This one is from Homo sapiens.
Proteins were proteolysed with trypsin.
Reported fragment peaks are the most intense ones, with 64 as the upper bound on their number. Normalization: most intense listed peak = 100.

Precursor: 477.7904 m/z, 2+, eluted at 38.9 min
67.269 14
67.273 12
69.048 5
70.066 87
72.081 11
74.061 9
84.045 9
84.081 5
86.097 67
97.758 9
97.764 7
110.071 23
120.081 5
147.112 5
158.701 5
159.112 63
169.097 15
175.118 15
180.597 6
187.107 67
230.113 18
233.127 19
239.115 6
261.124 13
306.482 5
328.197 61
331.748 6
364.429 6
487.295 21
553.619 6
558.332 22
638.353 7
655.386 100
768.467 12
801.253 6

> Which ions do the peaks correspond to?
{"P immonium": 70.066, "V immonium": 72.081, "Q-NH3 immonium": 84.045, "L/I immonium": 86.097, "a2+": 159.112, "b2-H2O+": 169.097, "y1+": 175.118, "b2+": 187.107, "y6++": 328.197, "y4+": 487.295, "y5+": 558.332, "y6-NH3+": 638.353, "y6+": 655.386, "y7+": 768.467}

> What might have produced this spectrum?
SVLPALQAR
Match probability: 0.99